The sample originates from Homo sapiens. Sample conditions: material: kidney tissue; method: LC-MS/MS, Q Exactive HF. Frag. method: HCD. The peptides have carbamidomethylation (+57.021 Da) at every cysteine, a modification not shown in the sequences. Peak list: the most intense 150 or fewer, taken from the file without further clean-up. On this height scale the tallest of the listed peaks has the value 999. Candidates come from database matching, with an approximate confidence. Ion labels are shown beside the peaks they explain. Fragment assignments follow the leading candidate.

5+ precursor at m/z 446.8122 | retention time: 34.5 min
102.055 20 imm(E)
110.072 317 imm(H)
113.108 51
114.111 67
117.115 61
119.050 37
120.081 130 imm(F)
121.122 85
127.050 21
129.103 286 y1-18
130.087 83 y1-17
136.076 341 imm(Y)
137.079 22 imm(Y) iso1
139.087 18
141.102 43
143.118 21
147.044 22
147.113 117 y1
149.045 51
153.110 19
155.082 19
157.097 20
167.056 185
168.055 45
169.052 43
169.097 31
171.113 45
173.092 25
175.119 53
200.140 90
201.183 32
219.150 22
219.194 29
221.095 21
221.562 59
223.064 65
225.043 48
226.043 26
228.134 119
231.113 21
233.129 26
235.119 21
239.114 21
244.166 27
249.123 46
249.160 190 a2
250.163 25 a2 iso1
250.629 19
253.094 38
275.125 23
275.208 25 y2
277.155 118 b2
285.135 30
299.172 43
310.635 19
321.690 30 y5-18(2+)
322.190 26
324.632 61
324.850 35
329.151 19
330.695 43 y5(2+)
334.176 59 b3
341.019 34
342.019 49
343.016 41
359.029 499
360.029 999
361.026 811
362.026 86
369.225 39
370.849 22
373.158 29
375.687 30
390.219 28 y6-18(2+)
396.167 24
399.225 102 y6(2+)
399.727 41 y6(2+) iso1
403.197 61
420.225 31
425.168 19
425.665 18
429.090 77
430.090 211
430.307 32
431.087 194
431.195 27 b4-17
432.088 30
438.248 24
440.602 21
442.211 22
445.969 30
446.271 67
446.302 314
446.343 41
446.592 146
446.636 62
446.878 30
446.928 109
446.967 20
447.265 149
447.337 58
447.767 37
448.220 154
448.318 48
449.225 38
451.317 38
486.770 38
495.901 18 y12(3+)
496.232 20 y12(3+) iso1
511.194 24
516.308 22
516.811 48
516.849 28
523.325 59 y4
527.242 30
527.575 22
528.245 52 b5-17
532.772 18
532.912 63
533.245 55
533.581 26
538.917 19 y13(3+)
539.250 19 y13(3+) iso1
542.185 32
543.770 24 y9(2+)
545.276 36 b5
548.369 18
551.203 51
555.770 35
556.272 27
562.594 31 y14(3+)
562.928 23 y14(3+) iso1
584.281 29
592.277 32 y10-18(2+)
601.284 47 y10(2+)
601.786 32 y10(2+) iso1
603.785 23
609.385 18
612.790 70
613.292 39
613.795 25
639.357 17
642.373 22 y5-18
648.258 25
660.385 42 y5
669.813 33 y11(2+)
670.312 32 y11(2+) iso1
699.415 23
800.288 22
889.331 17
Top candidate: YLGNPAEFHDSSDHHTFKK
Match confidence: 0.99
Elemental formula: C100H140N28O31
Intensity explained: 25%
Bond coverage: 13 of 18
Measured neutral mass: 2229.025 Da
Residues whose order the peaks leave open: Y1-L2, N4-P5, S11-D13, T16-F17